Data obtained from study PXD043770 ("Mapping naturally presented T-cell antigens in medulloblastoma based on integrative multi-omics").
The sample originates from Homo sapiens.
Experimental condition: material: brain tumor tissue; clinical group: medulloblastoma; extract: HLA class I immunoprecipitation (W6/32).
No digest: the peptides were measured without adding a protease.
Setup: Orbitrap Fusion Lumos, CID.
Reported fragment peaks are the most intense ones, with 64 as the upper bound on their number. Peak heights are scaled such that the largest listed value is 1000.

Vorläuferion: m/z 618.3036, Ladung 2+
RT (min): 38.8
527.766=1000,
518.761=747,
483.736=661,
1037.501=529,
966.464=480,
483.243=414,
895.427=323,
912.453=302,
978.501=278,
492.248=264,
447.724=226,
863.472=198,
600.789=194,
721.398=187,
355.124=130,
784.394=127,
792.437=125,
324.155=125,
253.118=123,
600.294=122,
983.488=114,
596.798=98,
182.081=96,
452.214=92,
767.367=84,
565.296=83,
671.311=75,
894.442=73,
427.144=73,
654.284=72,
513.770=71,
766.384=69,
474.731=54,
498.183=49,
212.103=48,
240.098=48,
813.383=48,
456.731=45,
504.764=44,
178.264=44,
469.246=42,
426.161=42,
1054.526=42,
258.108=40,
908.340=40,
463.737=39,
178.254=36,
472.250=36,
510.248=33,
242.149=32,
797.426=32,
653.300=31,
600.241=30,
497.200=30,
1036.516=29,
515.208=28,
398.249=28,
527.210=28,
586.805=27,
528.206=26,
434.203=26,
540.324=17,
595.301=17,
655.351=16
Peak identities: {"182.081": "y1", "253.118": "y2", "324.155": "y3", "452.214": "y4", "565.296": "y5", "721.398": "y6", "792.437": "y7", "863.472": "y8", "978.501": "y9", "258.108": "b2", "515.208": "b5", "671.311": "b6", "784.394": "b7", "912.453": "b8", "456.731": "b8^2", "983.488": "b9", "492.248": "b9^2", "1054.526": "b10", "527.766": "b10^2", "434.203": "y4-H2O", "240.098": "b2-H2O", "355.124": "b3-H2O", "426.161": "b4-H2O", "427.144": "b4-NH3", "497.200": "b5-H2O", "498.183": "b5-NH3", "653.300": "b6-H2O", "654.284": "b6-NH3", "766.384": "b7-H2O", "767.367": "b7-NH3", "894.442": "b8-H2O", "895.427": "b8-NH3", "447.724": "b8-H2O^2", "966.464": "b9-NH3", "483.243": "b9-H2O^2", "483.736": "b9-NH3^2", "1036.516": "b10-H2O", "1037.501": "b10-NH3", "518.761": "b10-H2O^2", "242.149": "internal LQ", "398.249": "internal RLQ"}
Matches:
1. QEDAARLQAAY, probability 99%
PTMs: none; Mass error: -1.3 ppm; Matched intensity: 87%; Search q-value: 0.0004; Protein match: Spectrin beta chain, non-erythrocytic 1 (SPTBN1, Q01082); Location: 1864-1874; Species: Homo sapiens; Measured neutral mass: 1234.593 Da; Order not shown by the fragments: Q1-E2